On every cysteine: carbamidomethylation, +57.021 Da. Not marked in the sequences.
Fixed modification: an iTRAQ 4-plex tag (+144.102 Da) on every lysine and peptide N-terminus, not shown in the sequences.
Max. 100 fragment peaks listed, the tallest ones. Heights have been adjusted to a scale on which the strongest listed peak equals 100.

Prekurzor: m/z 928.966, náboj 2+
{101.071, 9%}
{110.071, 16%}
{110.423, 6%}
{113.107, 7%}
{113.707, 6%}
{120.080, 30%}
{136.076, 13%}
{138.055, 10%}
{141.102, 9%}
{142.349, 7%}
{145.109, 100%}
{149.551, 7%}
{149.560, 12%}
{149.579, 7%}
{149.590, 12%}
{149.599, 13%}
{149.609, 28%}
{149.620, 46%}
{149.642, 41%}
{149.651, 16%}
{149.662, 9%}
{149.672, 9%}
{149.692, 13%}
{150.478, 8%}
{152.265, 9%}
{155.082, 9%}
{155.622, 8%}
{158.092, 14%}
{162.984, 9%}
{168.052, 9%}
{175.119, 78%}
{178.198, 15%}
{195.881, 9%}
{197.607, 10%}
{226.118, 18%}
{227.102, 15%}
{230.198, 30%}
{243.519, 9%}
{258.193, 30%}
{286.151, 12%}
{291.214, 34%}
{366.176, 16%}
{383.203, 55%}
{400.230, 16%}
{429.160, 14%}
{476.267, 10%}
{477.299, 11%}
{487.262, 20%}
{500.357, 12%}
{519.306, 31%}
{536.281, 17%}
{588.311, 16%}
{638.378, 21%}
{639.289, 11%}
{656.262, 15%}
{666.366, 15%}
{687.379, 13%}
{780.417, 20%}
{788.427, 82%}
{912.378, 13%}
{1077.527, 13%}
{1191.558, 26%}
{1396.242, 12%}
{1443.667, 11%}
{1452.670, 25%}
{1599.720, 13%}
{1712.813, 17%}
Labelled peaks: y1 = 175.119, y3 = 400.230, y4 = 487.262, y5 = 588.311, y6 = 687.379, y7 = 788.427, y10 = 1077.527, y11 = 1191.558, y14 = 1452.670, b1 = 258.193, b4 = 519.306, b6 = 780.417, y1-NH3 = 158.092, y2-NH3 = 286.151, y3-NH3 = 383.203, a1 = 230.198, internal PQ = 226.118, imm. Q = 101.071, imm. F = 120.080, intact tag = 145.109
Matches:
1. LFGGFNSSDTVTSPQR | 99%
Elemental formula: C78[13C]3H125N22[15N]O27; Calculated monoisotopic mass: 1855.9186 Da; Explained intensity: 50%; Backbone bonds with an ion: 11 of 15; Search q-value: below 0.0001; From protein: Proto-oncogene tyrosine-protein kinase Src (Src, P05480); Position in protein: 62-77; Species: Mus musculus; Residues the ladder does not order: S7-D9, P14-Q15

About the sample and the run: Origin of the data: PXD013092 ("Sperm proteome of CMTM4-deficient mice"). The origin of the sample is Mus musculus. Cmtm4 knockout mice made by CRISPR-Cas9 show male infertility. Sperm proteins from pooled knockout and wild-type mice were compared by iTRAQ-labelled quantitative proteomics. Conditions of this sample: material: sperm; itraq mix: Cmtm4 knockout and wild type. Enzyme: trypsin. The experiment used Q Exactive as its mass spectrometer.